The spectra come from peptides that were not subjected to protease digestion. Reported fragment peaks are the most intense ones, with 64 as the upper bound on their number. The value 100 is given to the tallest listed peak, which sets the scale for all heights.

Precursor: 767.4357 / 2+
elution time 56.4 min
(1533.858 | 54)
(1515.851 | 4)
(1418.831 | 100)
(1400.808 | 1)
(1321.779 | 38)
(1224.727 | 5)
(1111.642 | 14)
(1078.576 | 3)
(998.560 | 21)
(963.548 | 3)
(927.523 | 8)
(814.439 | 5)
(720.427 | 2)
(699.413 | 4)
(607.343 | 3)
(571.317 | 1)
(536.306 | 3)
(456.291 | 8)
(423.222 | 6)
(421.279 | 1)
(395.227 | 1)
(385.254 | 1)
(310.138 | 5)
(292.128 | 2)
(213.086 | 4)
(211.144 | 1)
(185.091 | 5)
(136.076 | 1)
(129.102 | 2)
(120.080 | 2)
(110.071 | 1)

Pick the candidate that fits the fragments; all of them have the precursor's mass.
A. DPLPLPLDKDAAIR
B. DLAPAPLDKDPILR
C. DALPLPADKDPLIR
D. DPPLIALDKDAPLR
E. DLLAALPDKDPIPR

Choice D (DPPLIALDKDAPLR).

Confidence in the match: 99%
Fragment matches: y3 +PLR = 385.254, y4 +A = 456.291, y5 +D = 571.317, y6 +K = 699.413, y7 +D = 814.439, y8 +L = 927.523, y9 +A = 998.560, y10 +I = 1111.642, y11 +L = 1224.727, y12 +P = 1321.779, y13 +P = 1418.831, b2 +DP = 213.086, b3 +P = 310.138, b4 +L = 423.222, b5 +I = 536.306, b6 +A = 607.343, b7 +L = 720.427, b9 +DK = 963.548, b10 +D = 1078.576, b3-H2O = 292.128, a2 = 185.091, a4 = 395.227, parent = 1533.858, int(PL) = 211.144, int(PPLI) = 421.279